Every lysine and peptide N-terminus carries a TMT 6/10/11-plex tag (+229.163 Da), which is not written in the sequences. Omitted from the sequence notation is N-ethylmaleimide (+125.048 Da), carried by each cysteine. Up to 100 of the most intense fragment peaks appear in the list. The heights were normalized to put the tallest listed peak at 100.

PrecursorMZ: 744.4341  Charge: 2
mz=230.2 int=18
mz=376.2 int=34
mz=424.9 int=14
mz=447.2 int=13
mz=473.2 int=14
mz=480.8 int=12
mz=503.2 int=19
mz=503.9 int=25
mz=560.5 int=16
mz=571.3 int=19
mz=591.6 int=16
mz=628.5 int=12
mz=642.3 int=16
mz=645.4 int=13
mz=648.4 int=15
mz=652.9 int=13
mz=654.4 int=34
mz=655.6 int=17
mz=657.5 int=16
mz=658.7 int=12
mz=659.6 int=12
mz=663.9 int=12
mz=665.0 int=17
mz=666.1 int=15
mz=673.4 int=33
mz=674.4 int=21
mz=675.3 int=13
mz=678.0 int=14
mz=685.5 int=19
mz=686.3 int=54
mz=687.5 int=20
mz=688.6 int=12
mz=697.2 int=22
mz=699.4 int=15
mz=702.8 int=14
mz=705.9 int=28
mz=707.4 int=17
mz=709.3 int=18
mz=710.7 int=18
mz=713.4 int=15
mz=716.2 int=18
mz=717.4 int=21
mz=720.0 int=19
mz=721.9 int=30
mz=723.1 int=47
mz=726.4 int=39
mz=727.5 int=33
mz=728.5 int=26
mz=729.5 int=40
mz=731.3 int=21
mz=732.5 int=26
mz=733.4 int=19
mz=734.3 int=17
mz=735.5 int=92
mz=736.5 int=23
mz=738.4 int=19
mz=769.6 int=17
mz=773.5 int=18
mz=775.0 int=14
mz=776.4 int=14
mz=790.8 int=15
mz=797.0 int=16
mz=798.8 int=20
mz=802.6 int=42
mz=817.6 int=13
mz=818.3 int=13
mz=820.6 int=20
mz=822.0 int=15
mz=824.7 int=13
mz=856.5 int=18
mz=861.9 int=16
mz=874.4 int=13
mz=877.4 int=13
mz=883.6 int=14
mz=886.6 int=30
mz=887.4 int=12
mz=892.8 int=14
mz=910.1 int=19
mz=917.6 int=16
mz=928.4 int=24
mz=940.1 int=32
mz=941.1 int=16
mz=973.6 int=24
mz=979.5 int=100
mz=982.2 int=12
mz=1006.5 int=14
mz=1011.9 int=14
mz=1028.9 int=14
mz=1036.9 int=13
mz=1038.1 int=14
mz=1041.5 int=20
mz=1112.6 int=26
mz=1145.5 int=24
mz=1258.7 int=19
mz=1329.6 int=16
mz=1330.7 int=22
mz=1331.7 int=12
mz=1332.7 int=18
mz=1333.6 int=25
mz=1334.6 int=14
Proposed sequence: ICDELIAK (prob. 99%)
Modifications: only the fixed ones; Precursor error: +4.4 ppm; Intensity explained: 20%; Bond coverage: 7 of 7
Annotated peaks: 735.5: prec-H2O(2+), 686.3: b3, 802.6: y5, 376.2: y1, 673.4: y4, 1112.6: b7, 928.4: b5, 1145.5: y7, 687.5: b3+i, 1041.5: b6, 571.3: b2, 917.6: y6, 447.2: y2

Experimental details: In terms of species, the sample is from Mus musculus. Protease used: trypsin. The instrument was LTQ Orbitrap Velos, and the fragmentation method was CID. The fragment scans are low resolution (about ±0.5 m/z).